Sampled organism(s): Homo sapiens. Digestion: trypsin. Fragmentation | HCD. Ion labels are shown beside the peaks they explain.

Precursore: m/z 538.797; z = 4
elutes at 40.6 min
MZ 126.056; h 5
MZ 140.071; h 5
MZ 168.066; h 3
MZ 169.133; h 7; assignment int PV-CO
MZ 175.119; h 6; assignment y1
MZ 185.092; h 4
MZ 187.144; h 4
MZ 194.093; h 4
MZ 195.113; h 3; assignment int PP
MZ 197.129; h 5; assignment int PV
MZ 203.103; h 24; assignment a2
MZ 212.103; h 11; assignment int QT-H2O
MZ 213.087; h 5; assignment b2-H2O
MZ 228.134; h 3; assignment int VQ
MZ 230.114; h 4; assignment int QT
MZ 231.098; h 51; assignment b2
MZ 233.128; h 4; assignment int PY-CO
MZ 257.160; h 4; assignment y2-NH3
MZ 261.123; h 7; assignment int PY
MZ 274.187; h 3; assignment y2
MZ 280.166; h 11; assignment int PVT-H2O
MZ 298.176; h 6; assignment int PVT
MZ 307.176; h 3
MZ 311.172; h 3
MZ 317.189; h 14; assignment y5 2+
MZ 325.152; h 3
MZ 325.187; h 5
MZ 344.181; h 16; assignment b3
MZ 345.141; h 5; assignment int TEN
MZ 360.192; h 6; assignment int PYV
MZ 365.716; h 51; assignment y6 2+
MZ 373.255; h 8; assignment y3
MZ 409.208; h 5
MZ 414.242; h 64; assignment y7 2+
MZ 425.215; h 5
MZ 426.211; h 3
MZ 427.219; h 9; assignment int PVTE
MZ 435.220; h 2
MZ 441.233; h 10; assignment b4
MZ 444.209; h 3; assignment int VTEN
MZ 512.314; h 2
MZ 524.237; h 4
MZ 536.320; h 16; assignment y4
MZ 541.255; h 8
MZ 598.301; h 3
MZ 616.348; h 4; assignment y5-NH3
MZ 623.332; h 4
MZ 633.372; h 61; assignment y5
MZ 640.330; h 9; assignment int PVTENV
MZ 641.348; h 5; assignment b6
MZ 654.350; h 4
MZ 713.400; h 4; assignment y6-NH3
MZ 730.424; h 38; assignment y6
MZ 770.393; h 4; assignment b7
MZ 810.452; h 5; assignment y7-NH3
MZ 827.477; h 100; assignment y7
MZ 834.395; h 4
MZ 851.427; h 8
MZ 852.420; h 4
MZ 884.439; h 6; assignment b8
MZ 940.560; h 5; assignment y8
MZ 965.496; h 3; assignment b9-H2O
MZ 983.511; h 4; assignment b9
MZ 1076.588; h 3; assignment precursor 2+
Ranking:
1. TELPVTENVQTIPPPYVVR: 99%
PTMs: none
Explained intensity: 86%
Cleavages seen: 15 of 18
Protein match: BRISC and BRCA1-A complex member 1 (BABAM1, Q9NWV8)
Residues: 194-212
Protein's organism: Homo sapiens
Observed mass: 2151.159 Da
Order taken from the database: T1-E2, V5-T6, Q10-T11